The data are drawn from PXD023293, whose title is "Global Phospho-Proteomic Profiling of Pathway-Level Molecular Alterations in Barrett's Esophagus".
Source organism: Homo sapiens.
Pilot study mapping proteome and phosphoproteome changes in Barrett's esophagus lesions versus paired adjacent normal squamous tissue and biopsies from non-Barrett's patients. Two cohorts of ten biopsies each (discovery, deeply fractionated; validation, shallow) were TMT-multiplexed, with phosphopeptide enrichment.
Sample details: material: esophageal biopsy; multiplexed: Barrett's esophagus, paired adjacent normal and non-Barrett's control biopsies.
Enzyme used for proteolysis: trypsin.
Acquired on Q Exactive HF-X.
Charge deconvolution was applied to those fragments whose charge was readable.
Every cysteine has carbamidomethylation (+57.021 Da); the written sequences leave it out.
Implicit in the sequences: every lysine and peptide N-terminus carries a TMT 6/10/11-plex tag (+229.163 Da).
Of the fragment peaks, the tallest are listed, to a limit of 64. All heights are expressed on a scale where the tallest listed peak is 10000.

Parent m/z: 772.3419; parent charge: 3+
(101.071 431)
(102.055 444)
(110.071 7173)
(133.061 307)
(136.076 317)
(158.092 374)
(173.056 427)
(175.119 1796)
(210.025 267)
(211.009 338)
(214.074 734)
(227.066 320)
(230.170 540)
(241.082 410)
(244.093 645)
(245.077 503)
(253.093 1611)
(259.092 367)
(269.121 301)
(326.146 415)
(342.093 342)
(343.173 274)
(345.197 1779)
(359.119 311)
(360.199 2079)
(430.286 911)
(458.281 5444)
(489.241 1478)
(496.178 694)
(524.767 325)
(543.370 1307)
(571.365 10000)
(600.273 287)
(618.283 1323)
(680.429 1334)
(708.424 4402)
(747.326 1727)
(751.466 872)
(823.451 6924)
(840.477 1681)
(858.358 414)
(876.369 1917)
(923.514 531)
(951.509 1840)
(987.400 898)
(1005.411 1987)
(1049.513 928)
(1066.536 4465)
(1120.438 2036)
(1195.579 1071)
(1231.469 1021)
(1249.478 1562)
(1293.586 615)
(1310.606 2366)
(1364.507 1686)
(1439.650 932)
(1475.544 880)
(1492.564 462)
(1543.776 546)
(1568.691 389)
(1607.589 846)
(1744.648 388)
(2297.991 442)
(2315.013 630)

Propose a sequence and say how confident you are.
DLIHDQDEDEEEEEGQR
Certainty: very high, 99%

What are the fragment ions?
175.119,y1 +R
360.199,y3 +GQ
489.241,y4 +E
618.283,y5 +E
747.326,y6 +E
876.369,y7 +E
1005.411,y8 +E
1120.438,y9 +D
1249.478,y10 +E
1364.507,y11 +D
1492.564,y12 +Q
1607.589,y13 +D
1744.648,y14 +H
345.197,b1 +D
458.281,b2 +L
571.365,b3 +I
708.424,b4 +H
823.451,b5 +D
951.509,b6 +Q
1066.536,b7 +D
1195.579,b8 +E
1310.606,b9 +D
1439.650,b10 +E
1568.691,b11 +E
158.092,y1-17
343.173,y3-17
600.273,y5-18
858.358,y7-18
987.400,y8-18
1231.469,y10-18
1475.544,y12-17
1049.513,b7-17
524.767,b7-18^2+
1293.586,b9-17
430.286,a2
543.370,a3
680.429,a4
923.514,a6
2315.013,precursor
227.066,DE-18 internal
241.082,EE-18 internal
244.093,DQ internal
245.077,DE internal
253.093,HD internal
259.092,EE internal
359.119,DQD internal
496.178,HDQD internal
101.071,Q immonium
102.055,E immonium
110.071,H immonium
230.170,cleaved tag

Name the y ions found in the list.
y1, y3, y4, y5, y6, y7, y8, y9, y10, y11, y12, y13 and y14.

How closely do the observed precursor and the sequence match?
The calculated m/z is 772.3418, so the error is +0.1 ppm.

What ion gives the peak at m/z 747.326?
Ion y6 is the peak at m/z 747.326: the last 6 residues (EEEGQR), charge 1+.

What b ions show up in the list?
b1, b2, b3, b4, b5, b6, b7, b8, b9, b10 and b11.